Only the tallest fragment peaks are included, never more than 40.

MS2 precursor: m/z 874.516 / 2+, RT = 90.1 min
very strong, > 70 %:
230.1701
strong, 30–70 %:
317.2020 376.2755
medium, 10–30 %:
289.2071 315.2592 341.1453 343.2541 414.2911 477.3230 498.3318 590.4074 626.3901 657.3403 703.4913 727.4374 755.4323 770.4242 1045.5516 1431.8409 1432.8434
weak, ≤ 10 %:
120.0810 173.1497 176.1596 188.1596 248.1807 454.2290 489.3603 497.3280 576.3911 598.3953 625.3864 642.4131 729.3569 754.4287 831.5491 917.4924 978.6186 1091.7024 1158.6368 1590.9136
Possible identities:
1) [+229.1629]-SPGADLFQILTK[+229.1629] (0.99)
Modified residues: a TMT 6/10/11-plex tag on the N-terminus and a TMT 6/10/11-plex tag on K12
Elemental formula: C75[13C]8H136N16[15N]2O22
Intensity explained: 65%
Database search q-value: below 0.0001
Source protein: Triokinase/FMN cyclase (TKFC, A0A9L0T180)
Organism: Equus caballus
Observed mass: 1747.017 Da
What each peak is:
230.17 cleaved tag
317.20 b1
376.28 y1
657.34 b5
477.32 y2
590.41 y3
289.21 a1
1045.55 b8
341.15 int(PGAD)
703.49 y4
770.42 b6
1432.84 y11+i
1431.84 y11
917.49 b7
120.08 imm(F)
1091.70 y7
978.62 y6
831.55 y5
1158.64 b9
454.23 int(PGADL)

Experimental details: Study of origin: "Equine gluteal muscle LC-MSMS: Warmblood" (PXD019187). Sample from Equus caballus. Sample details: strain: Warmblood; material: gluteus medius muscle; mixed groups: myofibrillar myopathy and control horses in one TMT10 set; extract: RIPA buffer protein extract, tryptic peptides. Proteins were digested with trypsin. The data come from Q Exactive HF.